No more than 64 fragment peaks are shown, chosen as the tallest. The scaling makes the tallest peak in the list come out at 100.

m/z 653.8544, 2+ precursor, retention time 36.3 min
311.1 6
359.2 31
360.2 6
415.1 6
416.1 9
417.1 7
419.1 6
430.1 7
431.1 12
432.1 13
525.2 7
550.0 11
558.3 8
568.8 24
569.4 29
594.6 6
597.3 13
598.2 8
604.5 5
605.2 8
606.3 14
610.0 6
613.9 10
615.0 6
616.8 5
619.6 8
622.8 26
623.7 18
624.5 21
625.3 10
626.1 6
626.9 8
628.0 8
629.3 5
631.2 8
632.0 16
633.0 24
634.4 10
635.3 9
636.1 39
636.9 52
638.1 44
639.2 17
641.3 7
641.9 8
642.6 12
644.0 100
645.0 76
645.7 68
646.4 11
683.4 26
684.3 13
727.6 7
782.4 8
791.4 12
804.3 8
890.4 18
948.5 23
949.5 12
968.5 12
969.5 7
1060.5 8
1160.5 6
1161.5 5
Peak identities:
ion	m/z
y3+	359.2
y6+	683.4
y11++	568.8
b10+	948.5
b7+	624.5
b7-H2O+	606.3
y12++	597.3
y6+ isotope	684.3
b10+ isotope	949.5
y9+	968.5
b7+ isotope	625.3
y7+	782.4
y9+ isotope	969.5
b6+	525.2
b12+	1160.5
y3+ isotope	360.2
a4+	311.1
b12+ isotope	1161.5
Leading candidate: IGPAGEVPQVPDK
Chance of being right: 99%
Theoretical neutral mass: 1305.6929 Da
Precursor mass error: +1.1 ppm
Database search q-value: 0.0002
Source protein: Solute carrier organic anion transporter family member 2B1 (SLCO2B1, O94956)
Taxon: Homo sapiens
Neutral mass: 1305.694 Da
Residues the ladder does not order: P3-A4, G5-E6, P8-V10, P11-D12

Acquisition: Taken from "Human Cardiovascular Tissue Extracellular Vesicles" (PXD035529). The protease here was trypsin. Instrument and fragmentation method: Orbitrap Fusion Lumos, CID. Fragments were measured at unit resolution, so match them within 0.5 m/z.